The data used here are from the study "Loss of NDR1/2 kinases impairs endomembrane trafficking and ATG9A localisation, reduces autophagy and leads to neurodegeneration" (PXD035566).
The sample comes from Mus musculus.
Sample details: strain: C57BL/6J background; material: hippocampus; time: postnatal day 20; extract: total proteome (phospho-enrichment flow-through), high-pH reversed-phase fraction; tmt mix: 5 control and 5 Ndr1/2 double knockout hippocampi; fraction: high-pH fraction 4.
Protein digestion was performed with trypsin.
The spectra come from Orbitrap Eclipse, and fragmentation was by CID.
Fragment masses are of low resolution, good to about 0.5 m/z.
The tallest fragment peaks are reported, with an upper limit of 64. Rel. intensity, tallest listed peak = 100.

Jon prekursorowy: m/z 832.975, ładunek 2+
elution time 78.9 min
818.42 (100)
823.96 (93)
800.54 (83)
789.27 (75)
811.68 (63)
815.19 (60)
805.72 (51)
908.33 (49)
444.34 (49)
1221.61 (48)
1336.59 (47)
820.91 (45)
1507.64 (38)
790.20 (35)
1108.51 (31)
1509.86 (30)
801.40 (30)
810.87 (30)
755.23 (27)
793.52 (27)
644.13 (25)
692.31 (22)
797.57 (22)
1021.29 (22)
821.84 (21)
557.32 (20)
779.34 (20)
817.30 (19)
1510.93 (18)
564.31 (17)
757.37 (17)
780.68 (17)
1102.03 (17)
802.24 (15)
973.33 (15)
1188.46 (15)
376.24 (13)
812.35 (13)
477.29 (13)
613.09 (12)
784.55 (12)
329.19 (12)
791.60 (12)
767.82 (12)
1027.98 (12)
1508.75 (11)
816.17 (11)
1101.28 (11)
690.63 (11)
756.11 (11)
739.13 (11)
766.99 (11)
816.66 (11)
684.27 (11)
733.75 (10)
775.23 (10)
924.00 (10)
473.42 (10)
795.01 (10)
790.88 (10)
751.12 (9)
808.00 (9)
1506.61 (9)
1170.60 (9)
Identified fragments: 329.19 (b1), 376.24 (y1), 444.34 (b2), 477.29 (y2), 557.32 (b3), 564.31 (y3), 644.13 (b4), 692.31 (y4), 757.37 (b5), 823.96 (parent-H2O^2), 908.33 (y6), 973.33 (b7), 1021.29 (y7), 1108.51 (y8), 1170.60 (b9-H2O), 1188.46 (b9), 1221.61 (y9), 1336.59 (y10)
Interpretation: [TMT6plex]-VDLSISEQSTK[TMT6plex]
Confidence in the match: 0.99
Modifications: a TMT 6/10/11-plex tag on the N-terminus and a TMT 6/10/11-plex tag on K11; Chemical formula: C66[13C]8H127N15[15N]2O25; Calculated mass: 1663.9398 Da; Explained intensity: 32%; From protein: Protein FAM81A (Fam81a, Q3UXZ6); Location: 186-196; Precursor neutral mass: 1663.935 Da; Stretches of unproven order: S6-E7